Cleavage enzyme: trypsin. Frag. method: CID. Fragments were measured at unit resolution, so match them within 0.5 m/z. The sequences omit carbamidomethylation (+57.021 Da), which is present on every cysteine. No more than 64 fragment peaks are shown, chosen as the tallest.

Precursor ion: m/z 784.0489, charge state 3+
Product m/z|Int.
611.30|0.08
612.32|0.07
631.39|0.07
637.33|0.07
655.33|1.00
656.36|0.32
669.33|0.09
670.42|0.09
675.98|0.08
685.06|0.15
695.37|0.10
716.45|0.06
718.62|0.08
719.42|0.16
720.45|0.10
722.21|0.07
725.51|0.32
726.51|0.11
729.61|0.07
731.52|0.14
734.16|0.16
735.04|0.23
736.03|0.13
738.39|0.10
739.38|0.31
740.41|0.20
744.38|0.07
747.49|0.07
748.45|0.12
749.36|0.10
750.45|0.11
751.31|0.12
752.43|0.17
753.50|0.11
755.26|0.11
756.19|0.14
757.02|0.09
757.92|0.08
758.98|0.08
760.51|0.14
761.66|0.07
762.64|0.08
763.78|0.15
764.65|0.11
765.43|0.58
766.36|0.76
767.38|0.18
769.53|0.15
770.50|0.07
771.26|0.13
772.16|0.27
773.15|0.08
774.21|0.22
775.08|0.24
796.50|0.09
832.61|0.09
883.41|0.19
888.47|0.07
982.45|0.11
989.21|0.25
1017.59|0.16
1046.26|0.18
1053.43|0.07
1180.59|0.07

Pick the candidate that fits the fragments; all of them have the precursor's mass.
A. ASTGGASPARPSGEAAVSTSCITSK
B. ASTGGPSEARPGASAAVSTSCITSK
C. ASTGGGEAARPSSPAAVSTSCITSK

B. Tally of matched b and y ions: 12 for A, 14 for B and 12 for C.

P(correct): 99%
Matched peaks:
- 669.33: b8-18
- 675.98: b16-18^2
- 685.06: b16^2
- 695.37: y6
- 725.51: b17-18^2 or y23-18^3
- 796.50: y7
- 832.61: y17^2
- 883.41: y8
- 982.45: y9
- 989.21: y20^2
- 1017.59: y21^2
- 1046.26: y22^2
- 1053.43: y10